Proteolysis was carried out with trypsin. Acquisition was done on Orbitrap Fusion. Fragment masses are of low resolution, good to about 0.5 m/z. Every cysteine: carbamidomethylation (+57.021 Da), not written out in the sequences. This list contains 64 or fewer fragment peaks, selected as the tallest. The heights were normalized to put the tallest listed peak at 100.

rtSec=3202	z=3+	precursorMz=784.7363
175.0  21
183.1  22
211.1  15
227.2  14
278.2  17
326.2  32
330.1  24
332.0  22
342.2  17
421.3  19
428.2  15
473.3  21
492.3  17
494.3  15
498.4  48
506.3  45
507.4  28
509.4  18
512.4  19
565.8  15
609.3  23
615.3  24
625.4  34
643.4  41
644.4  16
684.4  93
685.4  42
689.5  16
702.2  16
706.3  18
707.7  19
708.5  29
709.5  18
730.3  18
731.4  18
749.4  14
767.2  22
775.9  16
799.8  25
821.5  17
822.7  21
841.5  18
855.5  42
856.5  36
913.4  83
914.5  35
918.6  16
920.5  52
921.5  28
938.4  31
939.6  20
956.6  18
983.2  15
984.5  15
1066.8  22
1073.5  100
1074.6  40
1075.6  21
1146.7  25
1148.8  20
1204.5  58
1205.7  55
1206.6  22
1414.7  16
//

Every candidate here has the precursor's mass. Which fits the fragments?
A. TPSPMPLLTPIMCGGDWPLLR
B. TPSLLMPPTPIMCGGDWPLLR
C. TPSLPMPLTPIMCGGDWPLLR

The answer is B. Ion types: b and y; matched: 12 for A, 16 for B and 12 for C.

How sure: 99%
Peak labels: 494.3 is b5-H2O, 498.4 is y4, 509.4 is b10-H2O 2+, 512.4 is b5, 565.8 is b11-H2O 2+, 615.3 is a6, 625.4 is b6-H2O, 643.4 is b6, 644.4 is b6 isotope, 684.4 is y5, 685.4 is y5 isotope, 707.7 is y12 2+, 855.5 is y15 2+, 856.5 is y7, 913.4 is y8, 914.5 is y8 isotope, 920.5 is b9-H2O, 921.5 is b9-H2O isotope, 938.4 is b9, 939.6 is b9 isotope, 1073.5 is y9, 1074.6 is y9 isotope, 1148.8 is b11, 1204.5 is y10, 1205.7 is y10 isotope, 1414.7 is y12